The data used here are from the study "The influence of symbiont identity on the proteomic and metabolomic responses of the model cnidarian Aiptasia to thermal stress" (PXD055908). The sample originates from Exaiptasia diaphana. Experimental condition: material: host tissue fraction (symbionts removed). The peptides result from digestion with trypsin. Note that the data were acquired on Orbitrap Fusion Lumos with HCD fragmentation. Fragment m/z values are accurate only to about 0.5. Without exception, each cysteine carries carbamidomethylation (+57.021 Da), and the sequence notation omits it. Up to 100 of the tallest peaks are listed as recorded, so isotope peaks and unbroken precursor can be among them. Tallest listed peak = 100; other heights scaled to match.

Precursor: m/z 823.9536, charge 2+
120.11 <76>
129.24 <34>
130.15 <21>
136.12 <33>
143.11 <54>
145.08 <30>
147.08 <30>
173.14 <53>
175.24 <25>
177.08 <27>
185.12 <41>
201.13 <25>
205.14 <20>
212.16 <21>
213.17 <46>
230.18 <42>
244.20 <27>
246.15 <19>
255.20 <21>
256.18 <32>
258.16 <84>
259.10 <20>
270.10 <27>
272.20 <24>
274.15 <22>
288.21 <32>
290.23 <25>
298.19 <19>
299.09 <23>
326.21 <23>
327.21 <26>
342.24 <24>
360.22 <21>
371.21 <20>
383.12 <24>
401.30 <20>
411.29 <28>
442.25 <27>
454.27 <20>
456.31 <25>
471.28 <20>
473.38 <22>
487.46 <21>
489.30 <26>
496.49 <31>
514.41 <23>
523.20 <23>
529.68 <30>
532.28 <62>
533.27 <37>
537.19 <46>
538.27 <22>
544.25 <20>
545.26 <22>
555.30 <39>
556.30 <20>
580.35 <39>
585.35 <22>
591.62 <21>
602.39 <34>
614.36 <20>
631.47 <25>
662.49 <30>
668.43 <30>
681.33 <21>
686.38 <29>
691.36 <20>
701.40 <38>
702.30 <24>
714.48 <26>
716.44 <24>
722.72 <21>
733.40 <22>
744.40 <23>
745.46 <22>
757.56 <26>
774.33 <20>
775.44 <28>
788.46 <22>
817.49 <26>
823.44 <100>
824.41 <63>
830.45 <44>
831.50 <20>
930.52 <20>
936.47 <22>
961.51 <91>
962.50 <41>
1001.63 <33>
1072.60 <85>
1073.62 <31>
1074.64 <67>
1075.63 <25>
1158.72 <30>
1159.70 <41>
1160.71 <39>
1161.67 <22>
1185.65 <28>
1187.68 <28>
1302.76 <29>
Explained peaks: y1 +K 147.08 | y4 +KDV 489.30 | y5 +L 602.39 | y6 +V 701.40 | y7 +E 830.45 | y8 +M 961.51 | y9 +L 1074.64 | y10 +L 1187.68 | y11 +D 1302.76 | b2 +TA 173.14 | b3 +T 274.15 | b7 686.38 | b8 +M 817.49 | b11 +EVL 1158.72 | y4-H2O 471.28 | b3-H2O 256.18 | b4-H2O 327.21 | b5-H2O 442.25 | b6-H2O 555.30 | a2 145.08 | a6 545.26 | y2 or a3 246.15 | y5-NH3 or y10-H2O++ 585.35 | y7 iso1 831.50 | y8 iso1 962.50 | y9 iso1 1075.63
Top hit: TATADLLMEVLKDVK
Est. probability: 99%
PTMs: none
Formula: C72H127N17O24S
Precursor mass error: -2.1 ppm
Share of listed intensity explained: 28%
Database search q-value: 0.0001
Organism: Exaiptasia diaphana
Precursor neutral mass: 1645.893 Da